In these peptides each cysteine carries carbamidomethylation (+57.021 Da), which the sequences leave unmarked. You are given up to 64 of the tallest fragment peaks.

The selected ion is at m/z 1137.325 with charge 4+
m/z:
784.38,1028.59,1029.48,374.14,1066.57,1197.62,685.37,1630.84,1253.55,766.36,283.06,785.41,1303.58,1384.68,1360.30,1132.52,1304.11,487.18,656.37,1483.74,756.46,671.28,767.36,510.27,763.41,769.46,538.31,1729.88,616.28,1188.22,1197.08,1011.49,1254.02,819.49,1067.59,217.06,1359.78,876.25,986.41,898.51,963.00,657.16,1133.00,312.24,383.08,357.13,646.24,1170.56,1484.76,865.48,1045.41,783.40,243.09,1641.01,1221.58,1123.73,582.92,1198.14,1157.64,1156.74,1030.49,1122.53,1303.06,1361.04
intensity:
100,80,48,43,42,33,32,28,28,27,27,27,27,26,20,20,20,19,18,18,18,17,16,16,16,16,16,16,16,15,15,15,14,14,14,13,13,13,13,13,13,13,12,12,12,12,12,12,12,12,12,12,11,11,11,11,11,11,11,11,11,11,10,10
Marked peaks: 312.24 [y2], 383.08 [y3], 510.27 [a5], 538.31 [b5], 685.37 [b6], 756.46 [a7], 766.36 [b7-H2O], 767.36 [b7-H2O iso1], 784.38 [b7], 785.41 [b7 iso1], 865.48 [y14++], 1011.49 [y8-NH3 or y16++], 1028.59 [y8], 1029.48 [y8 iso1], 1066.57 [b10], 1067.59 [b10 iso1], 1156.74 [y9], 1188.22 [y19-H2O++], 1197.08 [y19++], 1253.55 [y20++ or y10-NH3], 1303.58 [y21++], 1359.78 [y22++], 1384.68 [y11], 1483.74 [y12], 1484.76 [y12 iso1], 1630.84 [y13], 1729.88 [y14]
First choice: LHTDAFVPGQPFELQFLVLENEYQVFVNNKPICQFAHR selected as M+1
Match probability: 50%
Runners-up: LHTDAFVPGQPFELQFLVLENEYQ(deam)VFVNNKPICQFAHR, probability 15%; LHTDAFVPGQ(deam)PFELQFLVLENEYQVFVNNKPICQFAHR, probability 10%; LHTDAFVPGQPFELQFLVLEN(deam)EYQVFVNNKPICQFAHR, probability 5%
Precursor neutral mass: 4545.271 Da (M+1 peak)

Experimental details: The digesting enzyme was trypsin. Fragmentation | HCD. The fragment scans are low resolution (about ±0.5 m/z).